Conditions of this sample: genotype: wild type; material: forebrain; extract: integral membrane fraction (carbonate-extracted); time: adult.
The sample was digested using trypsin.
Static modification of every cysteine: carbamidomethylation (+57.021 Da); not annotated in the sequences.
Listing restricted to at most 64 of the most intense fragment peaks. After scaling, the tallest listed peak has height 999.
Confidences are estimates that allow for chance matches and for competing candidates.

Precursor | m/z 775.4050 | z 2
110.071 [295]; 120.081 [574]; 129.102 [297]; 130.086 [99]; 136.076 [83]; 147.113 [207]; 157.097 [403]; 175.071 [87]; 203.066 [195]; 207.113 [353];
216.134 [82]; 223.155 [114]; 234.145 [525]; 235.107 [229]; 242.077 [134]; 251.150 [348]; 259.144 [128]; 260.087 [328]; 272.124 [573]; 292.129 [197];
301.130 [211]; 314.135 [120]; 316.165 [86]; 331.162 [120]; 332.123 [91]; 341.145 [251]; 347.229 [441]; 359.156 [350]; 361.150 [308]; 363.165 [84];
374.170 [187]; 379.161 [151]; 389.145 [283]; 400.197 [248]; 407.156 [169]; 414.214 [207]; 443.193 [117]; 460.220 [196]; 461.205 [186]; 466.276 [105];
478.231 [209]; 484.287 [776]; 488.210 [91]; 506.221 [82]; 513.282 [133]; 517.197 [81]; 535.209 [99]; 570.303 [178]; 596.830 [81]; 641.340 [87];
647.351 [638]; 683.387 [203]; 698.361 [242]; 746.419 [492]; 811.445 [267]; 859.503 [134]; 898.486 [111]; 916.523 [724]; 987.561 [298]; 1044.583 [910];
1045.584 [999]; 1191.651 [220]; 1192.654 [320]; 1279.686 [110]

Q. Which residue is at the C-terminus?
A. Lysine, K.

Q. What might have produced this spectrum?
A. VGDSFGAGIVYHLSK 99%

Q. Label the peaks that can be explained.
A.
147.11 → y1
234.15 → y2
347.23 → y3
484.29 → y4
647.35 → y5
746.42 → y6
859.50 → y7
916.52 → y8
987.56 → y9
1044.58 → y10
1191.65 → y11
157.10 → b2
272.12 → b3
359.16 → b4
506.22 → b5
130.09 → y1-17
216.13 → y2-18
466.28 → y4-18
341.15 → b4-18
488.21 → b5-18
129.10 → a2
331.16 → a4
478.23 → a5
175.07 → int. DS-28
203.07 → int. DS
207.11 → int. SF-28
223.16 → int. HL-28
235.11 → int. SF
242.08 → int. GDS-18
251.15 → int. HL
260.09 → int. GDS
292.13 → int. SFG
301.13 → int. YH
363.17 → int. SFGA
400.20 → int. VYH
407.16 → int. GDSF
414.21 → int. YHL
513.28 → int. IVYH
110.07 → imm. H
120.08 → imm. F
136.08 → imm. Y
1045.58 → y10 iso1
1192.65 → y11 iso1

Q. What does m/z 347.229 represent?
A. The ion y3 gives the peak at m/z 347.229; it corresponds to the last 3 residues (LSK), charge 1+.

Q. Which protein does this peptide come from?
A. Excitatory amino acid transporter 2 (Slc1a2, P43006), residues 483 to 497; number of other genes with the same peptide: 2.

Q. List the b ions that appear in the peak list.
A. b2, b3, b4 and b5.